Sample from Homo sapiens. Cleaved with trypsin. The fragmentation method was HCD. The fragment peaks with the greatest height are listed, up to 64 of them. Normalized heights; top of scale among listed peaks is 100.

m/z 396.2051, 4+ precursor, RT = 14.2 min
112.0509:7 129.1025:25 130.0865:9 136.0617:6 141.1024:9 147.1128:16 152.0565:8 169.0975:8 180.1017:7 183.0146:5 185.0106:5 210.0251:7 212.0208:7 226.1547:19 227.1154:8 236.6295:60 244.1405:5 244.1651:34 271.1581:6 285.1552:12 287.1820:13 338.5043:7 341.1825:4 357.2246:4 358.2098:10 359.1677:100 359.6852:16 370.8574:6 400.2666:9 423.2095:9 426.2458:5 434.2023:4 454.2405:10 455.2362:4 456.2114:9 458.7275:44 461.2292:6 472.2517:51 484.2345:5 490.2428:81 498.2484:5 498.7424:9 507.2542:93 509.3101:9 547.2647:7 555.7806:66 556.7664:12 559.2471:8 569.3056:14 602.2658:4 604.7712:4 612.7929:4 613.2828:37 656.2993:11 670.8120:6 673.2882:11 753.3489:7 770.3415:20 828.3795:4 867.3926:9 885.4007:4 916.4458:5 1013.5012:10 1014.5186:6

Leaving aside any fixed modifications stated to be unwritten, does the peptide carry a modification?
None to report.

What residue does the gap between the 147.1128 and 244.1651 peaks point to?
For a gap of 97.0523, the match is proline (P), with residue mass 97.0528.

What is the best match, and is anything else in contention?
LSRDPPASREDNPK, 99%

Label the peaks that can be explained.
129.1025 y1-H2O | 130.0865 y1-NH3 | 141.1024 PA-CO internal | 147.1128 y1 | 169.0975 PA internal | 226.1547 y2-H2O | 236.6295 b4²⁺ | 244.1405 SR internal | 244.1651 y2 | 285.1552 b5²⁺ | 338.5043 y9³⁺ | 341.1825 y3-NH3 | 357.2246 b3 | 358.2098 y3 | 359.1677 SRD internal | 370.8574 y10³⁺ | 423.2095 y7²⁺ | 454.2405 b4-H2O | 456.2114 y4-NH3 | 458.7275 y8²⁺ | 461.2292 y12³⁺ | 472.2517 b4 | 490.2428 y13³⁺ | 498.2484 y9-H2O²⁺ | 498.7424 y9-NH3²⁺ | 507.2542 y9²⁺ | 547.2647 y10-NH3²⁺ | 555.7806 y10²⁺ | 569.3056 b5 | 656.2993 PASRED internal | 828.3795 y7-NH3 | 916.4458 y8 | 1013.5012 y9

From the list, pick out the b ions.
b3, b4 and b5.

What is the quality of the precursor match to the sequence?
Taking 396.2049 as the calculated m/z, the error equals +0.4 ppm.

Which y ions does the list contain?
y1, y2, y3, y7, y8, y9, y10, y12 and y13.

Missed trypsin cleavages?
2 skipped, after R3 and R9.